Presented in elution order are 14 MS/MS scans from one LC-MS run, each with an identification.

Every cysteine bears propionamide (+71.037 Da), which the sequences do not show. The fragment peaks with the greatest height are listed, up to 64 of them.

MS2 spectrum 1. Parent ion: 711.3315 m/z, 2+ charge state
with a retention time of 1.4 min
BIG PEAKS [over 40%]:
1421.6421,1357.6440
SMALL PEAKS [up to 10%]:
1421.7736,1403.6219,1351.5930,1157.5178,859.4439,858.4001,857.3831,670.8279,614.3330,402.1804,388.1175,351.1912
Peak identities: y(7) 857.3831 | y(9) 1157.5178 | b(3) 402.1804
Putative peptide: TYHYHCGVQDK [fairly confident]
Mods: only the fixed ones; Matched intensity: 4%; Backbone bonds with an ion: 3 of 10; Protein match: PHD finger protein 6 (PHF6, Q8IWS0); Organism: Homo sapiens; Stretches of unproven order: T1-Y2, H5-K11

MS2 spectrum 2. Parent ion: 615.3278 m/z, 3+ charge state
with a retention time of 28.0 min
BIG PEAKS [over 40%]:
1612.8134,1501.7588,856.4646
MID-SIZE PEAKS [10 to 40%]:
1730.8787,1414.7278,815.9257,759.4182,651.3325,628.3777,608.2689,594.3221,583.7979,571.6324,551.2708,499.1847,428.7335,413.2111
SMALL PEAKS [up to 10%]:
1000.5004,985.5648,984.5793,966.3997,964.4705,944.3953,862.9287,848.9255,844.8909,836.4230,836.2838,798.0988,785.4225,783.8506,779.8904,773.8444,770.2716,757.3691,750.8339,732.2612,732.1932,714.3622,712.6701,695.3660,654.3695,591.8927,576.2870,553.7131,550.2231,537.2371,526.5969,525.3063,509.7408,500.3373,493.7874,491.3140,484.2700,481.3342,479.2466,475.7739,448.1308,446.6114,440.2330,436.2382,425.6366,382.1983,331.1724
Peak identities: y(5) 628.3777 | y(6) 759.4182 | y(7) 856.4646 | y(7)^2 428.7335 | y(8) 984.5793 | y(11)^2 651.3325 | y(12) 1414.7278 | y(13) 1501.7588 | y(15) 1730.8787 | y(8)-17^2 484.2700 | y(14)-17 1612.8134 | b(4)-17 413.2111 | b(5)-18 525.3063
Putative peptide: LTQSLDSDKPMEPVKR [confident]
Mods: none; Matched intensity: 46%; Backbone bonds with an ion: 8 of 15; Protein match: Ras-associated and pleckstrin homology domains-containing protein 1 (RAPH1, Q70E73); Organism: Homo sapiens; Stretches of unproven order: T2-Q3, D6-D8, E12-R16

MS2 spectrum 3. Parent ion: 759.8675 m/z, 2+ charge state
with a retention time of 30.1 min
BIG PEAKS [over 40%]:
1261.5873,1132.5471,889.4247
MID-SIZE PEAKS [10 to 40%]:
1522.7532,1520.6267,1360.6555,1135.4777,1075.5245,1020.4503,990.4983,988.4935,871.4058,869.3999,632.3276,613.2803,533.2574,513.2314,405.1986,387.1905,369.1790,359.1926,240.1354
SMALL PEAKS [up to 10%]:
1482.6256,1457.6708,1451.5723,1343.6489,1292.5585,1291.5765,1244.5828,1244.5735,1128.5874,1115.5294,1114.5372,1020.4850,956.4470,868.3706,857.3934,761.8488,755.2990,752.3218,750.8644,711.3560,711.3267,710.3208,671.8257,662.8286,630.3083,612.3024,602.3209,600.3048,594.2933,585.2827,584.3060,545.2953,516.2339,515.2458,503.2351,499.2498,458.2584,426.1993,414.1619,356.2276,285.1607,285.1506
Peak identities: y(3) 405.1986 | y(4) 533.2574 | y(5) 632.3276 | y(7) 889.4247 | y(8) 988.4935 | y(9) 1075.5245 | y(10) 1132.5471 | y(11) 1261.5873 | y(12) 1360.6555 | b(4) 387.1905 | b(7) 630.3083 | b(11) 1114.5372 | y(4)-18 515.2458 | y(4)-17 516.2339 | y(10)-17 1115.5294 | y(11)-17 1244.5735 | y(12)-18^2 671.8257 | b(3)-18 240.1354 | b(4)-18 369.1790 | b(5)-18 426.1993 | b(6)-18 513.2314 | b(7)-18 612.3024 | b(9)-18 869.3999 | a(4) 359.1926 | parent-18^2 750.8644
Putative peptide: GTVEGSVQEVQEEK [confident]
Mods: none; Matched intensity: 63%; Backbone bonds with an ion: 9 of 13; Protein match: PHD finger protein 24 (PHF24, Q9UPV7); Organism: Homo sapiens; Stretches of unproven order: G1-T2, Q8-E9, E12-K14

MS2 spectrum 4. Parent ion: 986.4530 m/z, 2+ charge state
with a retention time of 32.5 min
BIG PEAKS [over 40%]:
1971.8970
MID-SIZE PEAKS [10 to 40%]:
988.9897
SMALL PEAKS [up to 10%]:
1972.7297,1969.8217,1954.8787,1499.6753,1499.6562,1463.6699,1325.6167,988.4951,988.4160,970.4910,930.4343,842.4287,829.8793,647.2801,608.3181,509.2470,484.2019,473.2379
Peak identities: y(4) 509.2470 | y(5) 608.3181 | y(7) 842.4287 | y(8) 970.4910 | y(11) 1325.6167 | y(12) 1499.6753 | b(5) 473.2379 | b(6) 647.2801 | b(13) 1463.6699 | parent 1971.8970
Putative peptide: NSIASCPEEQPHVGNYR [fairly confident]
Mods: only the fixed ones; Matched intensity: 76%; Backbone bonds with an ion: 6 of 16; Protein match: MAP/microtubule affinity-regulating kinase 4 (MARK4, Q96L34); Organism: Homo sapiens; Stretches of unproven order: N1-S5, P7-E9, P11-H12, G14-R17

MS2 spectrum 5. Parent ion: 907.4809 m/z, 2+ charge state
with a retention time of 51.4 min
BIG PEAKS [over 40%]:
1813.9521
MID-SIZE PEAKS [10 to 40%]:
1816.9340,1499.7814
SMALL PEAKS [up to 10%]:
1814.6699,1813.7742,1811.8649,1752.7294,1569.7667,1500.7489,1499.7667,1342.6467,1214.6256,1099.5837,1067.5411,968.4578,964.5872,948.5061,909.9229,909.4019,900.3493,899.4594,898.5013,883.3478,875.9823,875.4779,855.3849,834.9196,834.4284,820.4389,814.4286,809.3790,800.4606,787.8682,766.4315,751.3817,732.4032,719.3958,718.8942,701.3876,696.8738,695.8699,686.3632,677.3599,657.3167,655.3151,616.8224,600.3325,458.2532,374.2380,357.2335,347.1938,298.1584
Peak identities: y(3) 374.2380 | y(5) 600.3325 | y(6) 701.3876 | y(7) 800.4606 | y(10) 1099.5837 | y(14) 1499.7814 | y(15)^2 814.4286 | b(11) 1214.6256 | b(15)^2 834.4284 | b(2)-17 298.1584 | parent-64^2 875.4779 | parent 1813.9521
Putative peptide: WKPVGM(ox)ADLVTPEQVK [confident]
Mods: oxidation on M6; Matched intensity: 60%; Backbone bonds with an ion: 8 of 15; Protein match: Auxilin (DNAJC6, O75061); Organism: Homo sapiens; Stretches of unproven order: P3-M6, A7-L9, P12-E13, Q14-V15

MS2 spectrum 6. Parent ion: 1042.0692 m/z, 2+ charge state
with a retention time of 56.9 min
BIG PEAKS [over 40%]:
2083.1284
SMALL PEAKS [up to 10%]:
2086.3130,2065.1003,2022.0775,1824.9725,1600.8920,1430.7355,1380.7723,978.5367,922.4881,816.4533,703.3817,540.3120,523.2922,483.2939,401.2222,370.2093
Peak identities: y(3) 401.2222 | y(6) 703.3817 | y(7) 816.4533 | y(13) 1430.7355 | b(4) 370.2093 | b(5) 483.2939 | b(6) 540.3120 | b(14) 1380.7723 | y(17)-17 1824.9725 | b(6)-17 523.2922 | parent 2083.1284
Putative peptide: GAIQLGIGYTVGHLSSKPER [fairly confident]
Mods: none; Matched intensity: 93%; Backbone bonds with an ion: 7 of 19; Protein match: Phosphatidylinositol 4-phosphate 5-kinase type-1 gamma (PIP5K1C, O60331); Organism: Homo sapiens; Stretches of unproven order: G1-Q4, G8-H13, S15-K17, P18-R20

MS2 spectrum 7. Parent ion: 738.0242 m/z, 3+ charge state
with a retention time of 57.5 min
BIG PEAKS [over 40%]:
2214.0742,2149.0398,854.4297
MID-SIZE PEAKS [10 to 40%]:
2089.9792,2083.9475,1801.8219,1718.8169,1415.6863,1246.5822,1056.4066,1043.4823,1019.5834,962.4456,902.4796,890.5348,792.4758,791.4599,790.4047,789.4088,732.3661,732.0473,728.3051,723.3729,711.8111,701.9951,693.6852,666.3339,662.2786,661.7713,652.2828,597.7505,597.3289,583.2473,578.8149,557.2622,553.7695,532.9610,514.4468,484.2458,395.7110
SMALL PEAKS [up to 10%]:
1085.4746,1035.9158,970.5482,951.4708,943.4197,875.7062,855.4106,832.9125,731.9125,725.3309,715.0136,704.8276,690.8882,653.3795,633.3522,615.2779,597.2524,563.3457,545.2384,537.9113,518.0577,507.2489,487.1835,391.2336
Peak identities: y(3) 391.2336 | y(7) 791.4599 | y(8) 890.5348 | y(9) 1019.5834 | y(10)^2 578.8149 | b(10)^2 597.2524 | b(11)^2 661.7713 | b(10)^2 M+1 597.7505 | b(11)^2 M+1 662.2786
Putative peptide: TDM(ox)EHLSPEHEVILSSMIK [fairly confident]
Mods: oxidation on M3; Matched intensity: 15%; Backbone bonds with an ion: 5 of 18; Protein match: RAB11-binding protein RELCH (RELCH, Q9P260); Organism: Homo sapiens; Stretches of unproven order: T1-E9, I13-S16, M17-K19

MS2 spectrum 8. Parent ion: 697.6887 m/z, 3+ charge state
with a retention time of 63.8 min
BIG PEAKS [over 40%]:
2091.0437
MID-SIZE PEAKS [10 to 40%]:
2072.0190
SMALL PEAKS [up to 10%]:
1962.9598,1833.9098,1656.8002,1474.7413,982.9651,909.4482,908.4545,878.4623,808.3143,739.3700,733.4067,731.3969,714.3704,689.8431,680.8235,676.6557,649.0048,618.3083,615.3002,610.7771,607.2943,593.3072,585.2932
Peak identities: y(6) 618.3083 | y(7) 731.3969 | y(8) 878.4623 | y(16) 1833.9098 | y(17) 1962.9598 | b(5) 615.3002 | b(6) 714.3704 | b(10)^2 607.2943 | b(11)^2 680.8235 | b(16)^2 908.4545 | b(14)-17 1656.8002 | parent 2091.0437
Putative peptide: KEEEVVTFNHFLEAAAEK [fairly confident]
Mods: none; Matched intensity: 80%; Backbone bonds with an ion: 8 of 17; Protein match: Protein ZNF365 (ZNF365, Q70YC5); Organism: Homo sapiens; Stretches of unproven order: E3-V5, T7-H10, E13-A16, E17-K18

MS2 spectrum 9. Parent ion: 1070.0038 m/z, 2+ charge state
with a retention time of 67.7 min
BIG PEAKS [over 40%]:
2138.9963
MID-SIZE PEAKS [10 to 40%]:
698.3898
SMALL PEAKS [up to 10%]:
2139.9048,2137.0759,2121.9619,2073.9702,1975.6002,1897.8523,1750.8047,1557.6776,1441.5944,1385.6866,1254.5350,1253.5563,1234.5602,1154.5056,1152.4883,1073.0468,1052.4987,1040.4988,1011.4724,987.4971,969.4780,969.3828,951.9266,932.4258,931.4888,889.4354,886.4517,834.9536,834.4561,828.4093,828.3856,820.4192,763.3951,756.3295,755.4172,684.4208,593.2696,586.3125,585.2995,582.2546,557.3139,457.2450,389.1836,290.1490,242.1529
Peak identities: y(10) 1152.4883 | y(11) 1253.5563 | y(13) 1441.5944 | y(16) 1750.8047 | y(17) 1897.8523 | b(2) 242.1529 | b(3) 389.1836 | b(5) 585.2995 | b(6) 698.3898 | b(7) 755.4172 | b(8) 886.4517 | b(9) 987.4971 | b(9)-18 969.4780 | a(5) 557.3139 | parent 2138.9963 | internal-M(ox)PVL 457.2450
Putative peptide: LQM(ox)PVLGMTPADDFCQGTK [fairly confident]
Mods: oxidation on M3; Matched intensity: 68%; Backbone bonds with an ion: 7 of 18; Protein match: Dihydropyrimidinase-related protein 4 (DPYSL4, O14531); Organism: Homo sapiens; Stretches of unproven order: L1-Q2, P4-V5, P10-K19
Further peaks fit a co-eluting peptide: ISGATFSVGSGSVYAYGVM(ox)DR, 2+, precursor 1070.50. Ions: y(5) 593.2696 | y(6) 756.3295 | b(8) 763.3951 | b(9) 820.4192

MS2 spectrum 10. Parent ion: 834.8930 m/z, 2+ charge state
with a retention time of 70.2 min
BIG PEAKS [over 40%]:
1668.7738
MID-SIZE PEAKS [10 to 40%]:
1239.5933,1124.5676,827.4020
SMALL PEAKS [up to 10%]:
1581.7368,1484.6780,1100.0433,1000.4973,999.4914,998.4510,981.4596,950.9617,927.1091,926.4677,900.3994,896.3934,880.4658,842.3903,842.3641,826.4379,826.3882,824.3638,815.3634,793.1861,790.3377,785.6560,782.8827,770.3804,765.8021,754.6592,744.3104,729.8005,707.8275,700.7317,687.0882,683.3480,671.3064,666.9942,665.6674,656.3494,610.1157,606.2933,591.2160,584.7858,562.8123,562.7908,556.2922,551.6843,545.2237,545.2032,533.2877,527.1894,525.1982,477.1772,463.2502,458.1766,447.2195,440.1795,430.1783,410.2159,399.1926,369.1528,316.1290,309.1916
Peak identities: y(4) 556.2922 | y(5) 671.3064 | y(6) 770.3804 | y(7) 827.4020 | y(8) 926.4677 | y(10) 1124.5676 | y(10)^2 562.7908 | y(11) 1239.5933 | y(13) 1484.6780 | y(14) 1581.7368 | b(4) 430.1783 | b(5) 545.2032 | b(8) 842.3641 | b(10) 998.4510 | b(5)-18 527.1894 | b(8)-18 824.3638 | parent-17^2 826.3882
Putative peptide: SPACDPTVGVDFFSR [confident]
Mods: only the fixed ones; Matched intensity: 37%; Backbone bonds with an ion: 9 of 14; Protein match: Ras-related protein Rab-39A (RAB39A, Q14964); Organism: Homo sapiens; Stretches of unproven order: A3-C4, P6-T7, F12-R15

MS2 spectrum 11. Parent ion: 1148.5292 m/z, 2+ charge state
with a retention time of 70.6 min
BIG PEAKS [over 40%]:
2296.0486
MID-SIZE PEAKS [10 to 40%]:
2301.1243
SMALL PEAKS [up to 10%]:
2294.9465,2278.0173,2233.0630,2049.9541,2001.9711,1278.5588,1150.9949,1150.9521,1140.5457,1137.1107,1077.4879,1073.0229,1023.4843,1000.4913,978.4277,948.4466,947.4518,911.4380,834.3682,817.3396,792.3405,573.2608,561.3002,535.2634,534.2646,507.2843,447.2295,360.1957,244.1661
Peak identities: y(3) 360.1957 | y(4) 447.2295 | y(7) 792.3405 | y(8) 978.4277 | y(9) 1077.4879 | y(11) 1278.5588 | y(19) 2049.9541 | b(5) 534.2646 | b(8) 834.3682 | b(9) 947.4518 | b(6)-18 573.2608 | b(8)-17 817.3396 | b(10)-18 1000.4913 | parent 2296.0486
Putative peptide: VM(ox)SSIGNELANSVWEESSQGR [fairly confident]
Mods: oxidation on M2; Matched intensity: 70%; Backbone bonds with an ion: 10 of 20; Protein match: Arf-GAP with GTPase, ANK repeat and PH domain-containing protein 1 (AGAP1, Q9UPQ3); Organism: Homo sapiens; Stretches of unproven order: V1-M2, S3-I5, G6-E8, N11-S12, E15-S17, Q19-R21

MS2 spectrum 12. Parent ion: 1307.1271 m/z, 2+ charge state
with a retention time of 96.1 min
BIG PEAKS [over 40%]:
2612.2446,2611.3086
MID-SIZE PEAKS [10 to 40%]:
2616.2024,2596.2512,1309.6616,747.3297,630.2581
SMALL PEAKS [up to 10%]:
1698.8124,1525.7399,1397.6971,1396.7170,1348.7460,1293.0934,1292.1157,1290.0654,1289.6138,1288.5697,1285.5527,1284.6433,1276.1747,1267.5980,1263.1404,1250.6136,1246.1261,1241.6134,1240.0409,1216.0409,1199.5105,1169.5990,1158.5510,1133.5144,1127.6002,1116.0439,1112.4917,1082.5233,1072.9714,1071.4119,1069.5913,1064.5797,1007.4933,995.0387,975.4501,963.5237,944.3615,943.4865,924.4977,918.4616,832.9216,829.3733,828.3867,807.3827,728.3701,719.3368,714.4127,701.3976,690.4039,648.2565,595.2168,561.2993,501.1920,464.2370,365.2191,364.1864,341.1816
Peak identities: y(4) 464.2370 | y(6) 690.4039 | y(8) 924.4977 | y(10) 1169.5990 | y(12) 1396.7170 | y(13) 1525.7399 | b(4) 501.1920 | b(5) 648.2565 | b(6) 747.3297 | b(5)-18 630.2581 | b(7)-18 828.3867 | b(7)-17 829.3733 | b(10)-18 1199.5105 | a(6) 719.3368
Putative peptide: EEQNFVVQNEINNMSFLITDTK [fairly confident]
Mods: none; Matched intensity: 17%; Backbone bonds with an ion: 9 of 21; Protein match: Ryanodine receptor 2 (RYR2, Q92736); Organism: Homo sapiens; Stretches of unproven order: E1-N4, V7-N9, I11-N12, N13-M14, S15-F16, T19-K22

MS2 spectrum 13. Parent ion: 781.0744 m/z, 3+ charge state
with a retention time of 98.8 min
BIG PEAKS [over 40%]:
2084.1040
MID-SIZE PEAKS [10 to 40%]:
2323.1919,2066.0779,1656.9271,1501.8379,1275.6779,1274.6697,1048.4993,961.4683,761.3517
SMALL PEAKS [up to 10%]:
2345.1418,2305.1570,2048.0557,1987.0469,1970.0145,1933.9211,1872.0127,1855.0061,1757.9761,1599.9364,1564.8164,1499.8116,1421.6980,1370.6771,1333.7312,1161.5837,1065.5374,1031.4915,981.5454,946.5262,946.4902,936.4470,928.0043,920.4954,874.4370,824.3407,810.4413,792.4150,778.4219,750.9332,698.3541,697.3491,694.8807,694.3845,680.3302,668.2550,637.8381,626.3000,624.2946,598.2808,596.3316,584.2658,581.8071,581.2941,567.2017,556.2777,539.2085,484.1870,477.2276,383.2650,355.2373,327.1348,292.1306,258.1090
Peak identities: y(3) 477.2276 | y(4) 624.2946 | y(5) 761.3517 | y(6) 874.4370 | y(7) 961.4683 | y(8) 1048.4993 | y(9) 1161.5837 | y(9)^2 581.2941 | y(10) 1274.6697 | y(10)^2 637.8381 | y(11)^2 694.3845 | y(14) 1656.9271 | y(15) 1757.9761 | y(16) 1872.0127 | y(17) 1987.0469 | y(18) 2084.1040 | b(2) 258.1090 | y(16)-17 1855.0061 | y(16)-17^2 928.0043 | y(17)-17 1970.0145 | y(18)-18 2066.0779 | b(5)-17 567.2017 | b(6)-17 668.2550 | b(8)-17 824.3407 | b(9)-18 936.4470 | internal-GVLL 383.2650 | internal-PDNTGV 584.2658 | y(11)^2 M+1 694.8807 | y(10) M+1 1275.6779
Putative peptide: QEPDNTGVLLLLSSIHFQCR [confident]
Mods: only the fixed ones; Matched intensity: 66%; Backbone bonds with an ion: 14 of 19; Protein match: UDP-N-acetylglucosamine--peptide N-acetylglucosaminyltransferase 110 kDa subunit (OGT, O15294); Organism: Homo sapiens; Stretches of unproven order: Q1-E2, G7-L9, Q18-R20

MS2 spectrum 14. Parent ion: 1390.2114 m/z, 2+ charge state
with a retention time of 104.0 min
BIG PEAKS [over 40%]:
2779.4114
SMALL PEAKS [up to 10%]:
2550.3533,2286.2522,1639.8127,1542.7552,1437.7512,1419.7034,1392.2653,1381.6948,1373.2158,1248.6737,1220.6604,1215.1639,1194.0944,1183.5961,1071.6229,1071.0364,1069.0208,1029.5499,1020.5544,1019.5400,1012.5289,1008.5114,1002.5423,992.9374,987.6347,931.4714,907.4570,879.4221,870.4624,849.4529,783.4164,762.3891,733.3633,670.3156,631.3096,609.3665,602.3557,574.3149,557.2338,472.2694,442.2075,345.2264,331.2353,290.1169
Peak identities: y(3) 331.2353 | y(7) 849.4529 | y(9) 1019.5400 | b(4) 442.2075 | b(5) 557.2338 | b(6) 670.3156 | b(7) 783.4164 | b(9) 1029.5499 | y(9)-17 1002.5423 | b(14)-18 1542.7552 | parent-17^2 1381.6948 | parent 2779.4114
Putative peptide: CGPIDLLFVLDSSESIGLQNFEIAK [fairly confident]
Mods: only the fixed ones; Matched intensity: 72%; Backbone bonds with an ion: 8 of 24; Protein match: Collagen alpha-1(VI) chain (COL6A1, P12109); Organism: Homo sapiens; Stretches of unproven order: C1-I4, F8-V9, L10-I16, G17-L18, Q19-E22, I23-K25

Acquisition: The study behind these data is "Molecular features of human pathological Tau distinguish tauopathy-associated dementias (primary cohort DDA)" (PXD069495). The material is from Homo sapiens. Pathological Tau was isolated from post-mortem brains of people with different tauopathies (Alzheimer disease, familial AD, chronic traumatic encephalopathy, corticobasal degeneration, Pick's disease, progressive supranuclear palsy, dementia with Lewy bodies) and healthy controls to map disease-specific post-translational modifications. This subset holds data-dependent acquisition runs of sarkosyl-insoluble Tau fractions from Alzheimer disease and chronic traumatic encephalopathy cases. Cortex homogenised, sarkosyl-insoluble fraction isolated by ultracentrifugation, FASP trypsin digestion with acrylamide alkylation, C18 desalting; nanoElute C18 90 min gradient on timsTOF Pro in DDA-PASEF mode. Recorded for this sample: material: cerebral cortex; clinical group: chronic traumatic encephalopathy; extract: sarkosyl-insoluble fraction. Proteins were cut into peptides with trypsin. Data were collected on timsTOF Pro.